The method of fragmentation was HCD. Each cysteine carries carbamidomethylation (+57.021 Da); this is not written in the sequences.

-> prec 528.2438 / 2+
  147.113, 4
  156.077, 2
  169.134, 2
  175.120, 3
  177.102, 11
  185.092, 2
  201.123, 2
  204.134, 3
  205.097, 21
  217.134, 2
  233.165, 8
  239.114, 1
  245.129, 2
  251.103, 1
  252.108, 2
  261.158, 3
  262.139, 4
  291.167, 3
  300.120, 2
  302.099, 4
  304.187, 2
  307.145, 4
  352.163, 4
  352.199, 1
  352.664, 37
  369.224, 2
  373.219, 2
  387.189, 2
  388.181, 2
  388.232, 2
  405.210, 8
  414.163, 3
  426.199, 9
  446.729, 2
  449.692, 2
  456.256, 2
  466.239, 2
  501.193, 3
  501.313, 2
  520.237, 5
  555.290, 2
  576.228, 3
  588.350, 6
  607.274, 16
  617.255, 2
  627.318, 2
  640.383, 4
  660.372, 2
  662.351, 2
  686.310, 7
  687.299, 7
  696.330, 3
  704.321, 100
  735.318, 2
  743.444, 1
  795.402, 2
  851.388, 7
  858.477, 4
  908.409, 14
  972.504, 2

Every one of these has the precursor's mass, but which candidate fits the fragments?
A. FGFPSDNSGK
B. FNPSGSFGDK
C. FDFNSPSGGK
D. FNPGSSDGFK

A, i.e. FGFPSDNSGK.

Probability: 0.99
Interpreted peaks: {"y1": 147.113, "a2": 177.102, "PS internal": 185.092, "y2": 204.134, "b2": 205.097, "FP-CO internal": 217.134, "FP internal": 245.129, "y5-NH3 2+": 252.108, "y3": 291.167, "PSD internal": 300.120, "b3": 352.163, "y7 2+": 352.664, "y4-NH3": 388.181, "y4": 405.210, "PSDN internal": 414.163, "y8 2+": 426.199, "PSDNS internal": 501.193, "y5": 520.237, "y6": 607.274, "y7-H2O": 686.310, "y7-NH3": 687.299, "y7": 704.321, "y8": 851.388, "y9": 908.409}
Probably co-isolated: ADDILASPPR, charge 2, m/z 527.78; its peaks: y1 175.120, b3 302.099, y3 369.224, y4 456.256, y6 640.383